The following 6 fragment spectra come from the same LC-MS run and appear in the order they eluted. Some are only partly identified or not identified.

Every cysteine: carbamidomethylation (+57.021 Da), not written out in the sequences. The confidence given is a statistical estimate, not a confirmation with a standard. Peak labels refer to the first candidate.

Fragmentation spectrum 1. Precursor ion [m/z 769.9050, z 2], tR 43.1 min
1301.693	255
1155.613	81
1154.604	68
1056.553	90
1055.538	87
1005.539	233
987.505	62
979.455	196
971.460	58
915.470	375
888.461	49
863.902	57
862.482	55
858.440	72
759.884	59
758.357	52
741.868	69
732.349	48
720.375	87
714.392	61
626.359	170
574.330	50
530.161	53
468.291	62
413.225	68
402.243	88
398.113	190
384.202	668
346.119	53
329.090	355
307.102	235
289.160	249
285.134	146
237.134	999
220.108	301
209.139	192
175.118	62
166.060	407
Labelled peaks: 209.139 -> a2+; 237.134 -> b2+; 384.202 -> b3+; 468.291 -> y4+; 626.359 -> y6+; 1055.538 -> y10+; 1154.604 -> y11+; 1155.613 -> y11+ isotope
Putative IDs:
#1 VHFVSNIDGTHIAK isolated at M+1 - likely, 80%
#2 other - long shot, 20%
Measured neutral mass: 1537.795 Da (M+1 peak)

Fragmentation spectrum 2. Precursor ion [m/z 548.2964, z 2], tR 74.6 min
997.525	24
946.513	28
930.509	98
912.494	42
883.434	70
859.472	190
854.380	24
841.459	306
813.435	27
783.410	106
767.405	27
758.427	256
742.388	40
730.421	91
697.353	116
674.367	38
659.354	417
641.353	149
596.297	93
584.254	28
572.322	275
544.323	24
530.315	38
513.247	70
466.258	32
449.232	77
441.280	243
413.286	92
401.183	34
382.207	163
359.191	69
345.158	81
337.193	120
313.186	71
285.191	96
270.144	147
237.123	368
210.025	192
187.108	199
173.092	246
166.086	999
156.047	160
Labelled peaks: 166.086 -> y1+; 173.092 -> int. TA; 187.108 -> int. SV; 237.123 -> y2+; 285.191 -> b3+; 313.186 -> int. VGGV; 345.158 -> int. GGVM; 359.191 -> int. SVTA; 413.286 -> a5+; 441.280 -> b5+; 544.323 -> a6+; 572.322 -> b6+; 659.354 -> b7+; 758.427 -> b8+; 841.459 -> b9-H2O+; 859.472 -> b9+; 912.494 -> b10-H2O+; 930.509 -> b10+
Putative IDs:
#1 KVGGVMSVTAF - near certain, 99%
PTMs: none | Formula: C49H82N12O14S | Share of listed intensity explained: 68% | Bonds covered: 7 of 10 | Source protein: Alpha-2-HS-glycoprotein 2 (ahsg2, A0A1S3R078) | Measured neutral mass: 1094.578 Da

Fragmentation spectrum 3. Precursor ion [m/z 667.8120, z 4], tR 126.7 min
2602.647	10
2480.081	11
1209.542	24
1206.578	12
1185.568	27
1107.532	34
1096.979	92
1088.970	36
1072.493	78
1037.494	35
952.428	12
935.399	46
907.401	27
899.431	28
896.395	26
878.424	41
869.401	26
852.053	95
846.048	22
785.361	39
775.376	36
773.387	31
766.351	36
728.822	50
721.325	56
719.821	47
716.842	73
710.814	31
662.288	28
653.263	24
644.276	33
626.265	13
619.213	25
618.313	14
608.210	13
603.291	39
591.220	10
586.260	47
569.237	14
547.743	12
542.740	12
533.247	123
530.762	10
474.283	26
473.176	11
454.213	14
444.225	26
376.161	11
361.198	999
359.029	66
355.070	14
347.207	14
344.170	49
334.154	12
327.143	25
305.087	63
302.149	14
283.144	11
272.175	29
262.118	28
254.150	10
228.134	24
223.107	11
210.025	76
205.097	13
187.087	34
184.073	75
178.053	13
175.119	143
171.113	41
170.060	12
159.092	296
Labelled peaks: 159.092 -> imm(W); 171.113 -> b2+; 175.119 -> y1+; 205.097 -> int. GF; 228.134 -> b3+; 262.118 -> int. FN; 334.154 -> int. FW; 344.170 -> y2-NH3+; 361.198 -> y2+; 376.161 -> int. FNN; 533.247 -> y4+; 542.740 -> y8++; 586.260 -> b6-NH3+; 603.291 -> b6+; 644.276 -> y5-H2O+; 662.288 -> y5+; 719.821 -> y12-H2O++; 728.822 -> y12++; 766.351 -> b7+; 775.376 -> y6+; 785.361 -> y13++; 869.401 -> y14-H2O++; 896.395 -> b8-NH3+; 2480.081 -> y20-H2O+
Putative IDs:
#1 IGGFNNYFWIGLSDRELEGDWR plus an aluminium ion in place of three protons (+23.958 Da), site not determined - very likely, 90%
Measured neutral mass: 2667.219 Da

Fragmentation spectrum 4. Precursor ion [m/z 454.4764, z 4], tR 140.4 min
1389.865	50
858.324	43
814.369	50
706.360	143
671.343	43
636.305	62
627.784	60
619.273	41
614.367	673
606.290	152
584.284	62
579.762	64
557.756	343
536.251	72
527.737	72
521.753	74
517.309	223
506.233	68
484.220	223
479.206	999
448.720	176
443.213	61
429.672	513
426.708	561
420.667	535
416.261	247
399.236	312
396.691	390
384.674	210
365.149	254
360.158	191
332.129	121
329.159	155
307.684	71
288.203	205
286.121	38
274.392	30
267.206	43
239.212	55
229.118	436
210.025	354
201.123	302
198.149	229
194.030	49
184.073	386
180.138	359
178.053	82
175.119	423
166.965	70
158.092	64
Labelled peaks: 158.092 -> y1-NH3+; 175.119 -> y1+; 201.123 -> a2+; 229.118 -> b2+; 288.203 -> y2+; 307.684 -> y5++; 332.129 -> int. EMA; 360.158 -> b3+; 399.236 -> y3-NH3+; 416.261 -> y3+; 506.233 -> y8++; 517.309 -> y4+; 579.762 -> y9++; 614.367 -> y5+; 636.305 -> y10++
Putative IDs:
#1 VEMAILFDLMPTQIR with a calcium ion in place of two protons (+37.947 Da) (unlocalised) - very likely, 90%
Source protein: Complement C5 isoform X1 (c5, A0A1S3PRG9) | Measured neutral mass: 1813.876 Da

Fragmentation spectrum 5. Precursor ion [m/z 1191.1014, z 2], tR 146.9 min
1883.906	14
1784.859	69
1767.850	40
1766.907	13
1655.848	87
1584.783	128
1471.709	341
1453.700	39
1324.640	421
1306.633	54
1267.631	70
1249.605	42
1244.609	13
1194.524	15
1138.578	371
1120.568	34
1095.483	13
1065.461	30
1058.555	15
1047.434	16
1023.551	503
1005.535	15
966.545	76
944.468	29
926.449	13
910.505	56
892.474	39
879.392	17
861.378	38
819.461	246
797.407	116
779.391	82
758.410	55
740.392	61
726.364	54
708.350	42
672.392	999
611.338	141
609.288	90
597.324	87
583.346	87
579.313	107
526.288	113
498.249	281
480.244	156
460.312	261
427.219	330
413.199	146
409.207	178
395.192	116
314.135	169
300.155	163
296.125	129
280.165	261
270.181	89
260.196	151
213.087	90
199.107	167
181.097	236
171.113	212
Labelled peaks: 171.113 -> b2+; 181.097 -> int. PT-H2O; 199.107 -> int. PT; 213.087 -> int. PD; 260.196 -> y2+; 296.125 -> int. PDT-H2O; 300.155 -> b3+; 314.135 -> int. PDT; 427.219 -> int. EPTV; 460.312 -> y4+; 480.244 -> b5-H2O+; 498.249 -> b5+; 526.288 -> int. PDTVL; 579.313 -> b6-H2O+; 597.324 -> b6+; 611.338 -> int. PTVEAL; 672.392 -> y6+; 708.350 -> b7-H2O+; 726.364 -> b7+; 779.391 -> b8-H2O+; 797.407 -> b8+; 819.461 -> y7+; 892.474 -> b9-H2O+; 1005.535 -> y9-H2O+; 1023.551 -> y9+; 1120.568 -> y10-H2O+; 1138.578 -> y10+; 1249.605 -> y11-H2O+; 1267.631 -> y11+; 1306.633 -> y12-H2O+; 1324.640 -> y12+; 1453.700 -> y13-H2O+; 1471.709 -> y13+; 1584.783 -> y14+; 1655.848 -> y15+; 1767.850 -> y16-NH3+; 1784.859 -> y16+
Putative IDs:
#1 GLEPTVEALFGEN(+0.98)GFFPDTVLK - near certain, 99%
PTMs: deamidation on N13 | Formula: C111H165N23O35 | Share of listed intensity explained: 82% | Bonds covered: 15 of 21 | Measured neutral mass: 2380.188 Da

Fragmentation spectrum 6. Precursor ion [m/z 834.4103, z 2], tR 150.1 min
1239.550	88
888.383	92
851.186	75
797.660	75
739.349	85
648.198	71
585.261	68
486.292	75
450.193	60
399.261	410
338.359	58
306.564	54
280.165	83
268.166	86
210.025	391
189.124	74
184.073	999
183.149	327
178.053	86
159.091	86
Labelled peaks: 189.124 -> y2+; 399.261 -> y4+; 486.292 -> y5+; 888.383 -> b8+
Putative IDs:
#1 ANTENMNIFFSPLGI - very likely, 90%
PTMs: none | Formula: C75H114N18O23S | Share of listed intensity explained: 19% | Bonds covered: 4 of 14 | Source protein: Alpha-1-antitrypsin homolog (LOC106608112, A0A1S3SAE4) | Measured neutral mass: 1666.806 Da

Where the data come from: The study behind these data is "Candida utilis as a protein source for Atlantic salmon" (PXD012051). This one is from Salmo salar. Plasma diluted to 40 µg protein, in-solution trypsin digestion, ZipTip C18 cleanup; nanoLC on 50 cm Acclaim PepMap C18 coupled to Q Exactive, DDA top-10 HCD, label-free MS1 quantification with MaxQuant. Experimental condition: material: blood plasma. Digestion was done with trypsin. The experiment used Q Exactive as its mass spectrometer.